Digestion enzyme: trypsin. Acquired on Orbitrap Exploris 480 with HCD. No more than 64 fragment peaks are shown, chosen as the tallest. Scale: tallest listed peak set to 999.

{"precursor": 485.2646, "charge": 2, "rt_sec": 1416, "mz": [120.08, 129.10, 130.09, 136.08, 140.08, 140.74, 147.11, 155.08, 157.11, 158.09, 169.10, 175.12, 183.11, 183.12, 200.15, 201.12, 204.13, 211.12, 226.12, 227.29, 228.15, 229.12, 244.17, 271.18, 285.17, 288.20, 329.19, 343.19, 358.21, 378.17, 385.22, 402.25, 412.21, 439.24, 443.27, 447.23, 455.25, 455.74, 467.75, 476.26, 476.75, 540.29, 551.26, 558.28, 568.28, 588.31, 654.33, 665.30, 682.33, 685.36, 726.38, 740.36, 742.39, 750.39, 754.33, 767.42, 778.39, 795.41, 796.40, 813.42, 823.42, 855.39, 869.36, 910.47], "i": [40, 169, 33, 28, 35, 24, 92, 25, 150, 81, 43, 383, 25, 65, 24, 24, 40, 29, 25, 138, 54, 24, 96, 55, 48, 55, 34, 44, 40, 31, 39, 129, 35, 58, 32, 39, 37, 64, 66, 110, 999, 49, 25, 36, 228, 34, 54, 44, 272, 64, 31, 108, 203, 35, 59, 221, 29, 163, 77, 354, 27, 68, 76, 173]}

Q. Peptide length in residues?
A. 9 residues in total.

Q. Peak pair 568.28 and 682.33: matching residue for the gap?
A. A residue mass of 114.04, that of asparagine (N), matches the observed gap of 114.05.

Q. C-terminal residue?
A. Residue: arginine (R).

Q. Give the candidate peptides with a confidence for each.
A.
1. RAGPGENLR 99%

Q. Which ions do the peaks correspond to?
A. [(476.75, "precursor-NH3²⁺"), (175.12, "y1"), (813.42, "y8"), (682.33, "b7"), (568.28, "b6"), (767.42, "a8"), (742.39, "y7"), (795.41, "b8"), (157.11, "y1-H2O"), (402.25, "y3"), (476.26, "precursor-H2O²⁺"), (158.09, "y1-NH3"), (796.40, "y8-NH3"), (685.36, "y6"), (439.24, "b5"), (271.18, "y2-NH3"), (288.20, "y2"), (654.33, "a7"), (228.15, "b2"), (540.29, "a6"), (285.17, "b3"), (343.19, "y6²⁺"), (665.30, "b7-NH3"), (385.22, "y3-NH3"), (588.31, "y5"), (211.12, "b2-NH3"), (778.39, "b8-NH3"), (226.12, "internal-AGP"), (551.26, "b6-NH3"), (155.08, "internal-GP"), (200.15, "a2")]

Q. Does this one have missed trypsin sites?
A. Missed after R1; count 1.

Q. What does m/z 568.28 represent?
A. You are looking at b6 at m/z 568.28, which corresponds to the first 6 residues (RAGPGE), charge 1+.

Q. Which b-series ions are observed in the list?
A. b2, b3, b5, b6, b7 and b8.

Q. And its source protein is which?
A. T10O22.4 (Q9LM39), residues 426 to 434 (not unique: other genes encoding it, 4).